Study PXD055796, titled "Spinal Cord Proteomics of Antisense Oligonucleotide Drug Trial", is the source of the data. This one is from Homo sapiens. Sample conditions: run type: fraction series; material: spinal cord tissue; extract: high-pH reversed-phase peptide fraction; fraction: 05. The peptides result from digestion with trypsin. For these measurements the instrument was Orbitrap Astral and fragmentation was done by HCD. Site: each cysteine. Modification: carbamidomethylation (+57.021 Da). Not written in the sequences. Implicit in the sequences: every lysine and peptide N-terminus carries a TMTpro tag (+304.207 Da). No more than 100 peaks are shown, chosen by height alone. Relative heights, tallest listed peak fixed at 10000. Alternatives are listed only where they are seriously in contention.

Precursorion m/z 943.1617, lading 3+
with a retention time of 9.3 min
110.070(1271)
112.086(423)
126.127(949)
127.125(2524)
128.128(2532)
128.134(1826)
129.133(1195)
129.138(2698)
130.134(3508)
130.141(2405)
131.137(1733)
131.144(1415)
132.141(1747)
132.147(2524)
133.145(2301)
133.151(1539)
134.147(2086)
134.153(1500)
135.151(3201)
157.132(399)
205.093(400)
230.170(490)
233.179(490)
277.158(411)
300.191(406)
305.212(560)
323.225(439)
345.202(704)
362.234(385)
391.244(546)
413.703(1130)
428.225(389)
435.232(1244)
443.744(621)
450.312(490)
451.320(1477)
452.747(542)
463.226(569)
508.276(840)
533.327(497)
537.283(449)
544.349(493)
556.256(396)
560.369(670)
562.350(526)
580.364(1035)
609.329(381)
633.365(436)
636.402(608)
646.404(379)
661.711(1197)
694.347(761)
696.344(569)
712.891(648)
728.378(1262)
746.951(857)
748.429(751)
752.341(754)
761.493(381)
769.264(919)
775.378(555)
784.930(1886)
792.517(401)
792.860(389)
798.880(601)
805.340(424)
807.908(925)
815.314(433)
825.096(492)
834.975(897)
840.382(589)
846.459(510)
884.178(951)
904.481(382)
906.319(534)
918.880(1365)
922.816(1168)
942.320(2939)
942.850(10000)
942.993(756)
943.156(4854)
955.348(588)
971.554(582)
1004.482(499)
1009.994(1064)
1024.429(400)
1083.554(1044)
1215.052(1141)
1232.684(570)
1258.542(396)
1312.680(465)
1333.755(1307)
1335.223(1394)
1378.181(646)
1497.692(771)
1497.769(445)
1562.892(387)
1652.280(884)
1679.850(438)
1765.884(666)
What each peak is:
451.320 y1
580.364 y2
792.517 y4
362.234 b1
904.481 b5
1765.884 b13-18
562.350 a3
110.070 H immonium
305.212 tag ion
126.127 reporter
127.125 reporter
128.128 reporter
128.134 reporter
129.133 reporter
129.138 reporter
130.134 reporter
130.141 reporter
131.137 reporter
131.144 reporter
132.141 reporter
132.147 reporter
133.145 reporter
133.151 reporter
134.147 reporter
134.153 reporter
135.151 reporter
Best hit: GEVWQLLAGCHNNDHLVEK
Reliability: strong
Modifications: only the fixed ones
Theoretical neutral mass: 2826.4732 Da
Share of listed intensity explained: 39%
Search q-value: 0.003
From protein: Rab GTPase-activating protein 1 (RABGAP1, Q9Y3P9)
Residues whose order the peaks leave open: E2-Q5, L6-H15, L16-V17